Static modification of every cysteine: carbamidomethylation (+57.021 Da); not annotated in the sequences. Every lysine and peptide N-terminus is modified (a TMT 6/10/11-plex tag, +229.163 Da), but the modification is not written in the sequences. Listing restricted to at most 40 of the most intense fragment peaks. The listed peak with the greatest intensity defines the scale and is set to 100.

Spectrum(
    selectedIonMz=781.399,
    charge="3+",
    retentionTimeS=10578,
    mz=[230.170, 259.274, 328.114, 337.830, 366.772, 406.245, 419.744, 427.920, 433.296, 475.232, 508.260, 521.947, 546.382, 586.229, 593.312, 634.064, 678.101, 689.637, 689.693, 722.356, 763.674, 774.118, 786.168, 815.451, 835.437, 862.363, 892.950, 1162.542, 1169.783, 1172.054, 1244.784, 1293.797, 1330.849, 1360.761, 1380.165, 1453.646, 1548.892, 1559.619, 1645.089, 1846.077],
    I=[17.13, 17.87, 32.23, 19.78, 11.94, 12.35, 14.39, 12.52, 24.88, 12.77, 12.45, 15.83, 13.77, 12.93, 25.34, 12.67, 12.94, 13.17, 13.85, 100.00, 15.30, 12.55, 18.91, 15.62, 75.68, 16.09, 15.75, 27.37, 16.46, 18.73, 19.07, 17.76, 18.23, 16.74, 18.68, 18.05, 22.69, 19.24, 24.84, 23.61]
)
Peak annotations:
433.30 y(2)
546.38 y(3)
593.31 b(3)
722.36 b(4)
835.44 b(5)
1162.54 b(8)
328.11 internal PDD
230.17 cleaved tag
Top hit: EFSELPDDYEDLNLGK
P(correct): 0.90
PTMs: only the fixed ones | Chemical formula: C99[13C]8H162N20[15N]2O36 | Theoretical neutral mass: 2341.1731 Da | Intensity explained: 38% | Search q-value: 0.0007 | Protein: Uncharacterized protein (AM593_05397, A0A3L5TRH9) | Protein positions: 44-59 | Protein's organism: Mytilus galloprovincialis | Measured neutral mass: 2341.175 Da

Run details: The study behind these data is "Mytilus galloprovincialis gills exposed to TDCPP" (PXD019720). Source species: Mytilus galloprovincialis. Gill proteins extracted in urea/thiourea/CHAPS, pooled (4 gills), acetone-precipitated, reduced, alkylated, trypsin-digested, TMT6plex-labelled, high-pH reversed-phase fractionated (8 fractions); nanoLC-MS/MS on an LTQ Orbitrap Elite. The digest was prepared with trypsin. Recorded on LTQ Orbitrap Elite.